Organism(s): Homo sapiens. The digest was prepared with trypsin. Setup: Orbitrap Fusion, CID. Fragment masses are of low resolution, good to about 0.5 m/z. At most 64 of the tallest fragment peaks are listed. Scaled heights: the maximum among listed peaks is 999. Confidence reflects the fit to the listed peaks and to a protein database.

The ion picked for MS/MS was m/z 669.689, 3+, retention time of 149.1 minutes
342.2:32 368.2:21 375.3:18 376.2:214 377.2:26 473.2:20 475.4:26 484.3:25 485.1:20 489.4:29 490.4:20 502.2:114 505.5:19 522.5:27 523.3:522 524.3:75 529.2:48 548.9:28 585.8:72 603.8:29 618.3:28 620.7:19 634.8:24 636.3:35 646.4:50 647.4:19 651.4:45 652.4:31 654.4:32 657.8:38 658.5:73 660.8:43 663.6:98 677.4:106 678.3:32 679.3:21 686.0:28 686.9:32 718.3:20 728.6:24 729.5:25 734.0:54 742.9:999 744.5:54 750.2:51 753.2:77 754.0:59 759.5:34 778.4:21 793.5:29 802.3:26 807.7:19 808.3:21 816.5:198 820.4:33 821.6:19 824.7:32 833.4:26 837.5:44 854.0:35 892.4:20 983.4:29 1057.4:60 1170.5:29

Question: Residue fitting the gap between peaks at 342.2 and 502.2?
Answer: Here the gap is 160.0, a match for cysteine (C) with carbamidomethylation with its residue mass of 160.0.

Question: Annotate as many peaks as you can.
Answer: [(376.2, "y1"), (523.3, "y2"), (636.3, "y3"), (837.5, "y5"), (833.4, "y13^2"), (342.2, "b3"), (502.2, "b4"), (1057.4, "b10"), (529.2, "b10^2"), (1170.5, "b11"), (585.8, "b11^2"), (742.9, "b14^2"), (816.5, "b15^2"), (618.3, "y3-H2O"), (820.4, "y5-NH3"), (677.4, "b13-H2O^2"), (663.6, "precursor-H2O^3"), (377.2, "y1+i"), (524.3, "y2+i"), (821.6, "y5-NH3+i")]

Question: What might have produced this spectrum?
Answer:
#1 NNLC(cam)PSGSNIISNLFK(tmt) - 99%

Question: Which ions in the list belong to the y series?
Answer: y1, y2, y3, y5 and y13.

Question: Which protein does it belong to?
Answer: CD81 antigen (CD81, P60033), residues 172 to 187.

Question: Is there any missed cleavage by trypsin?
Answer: No missed sites.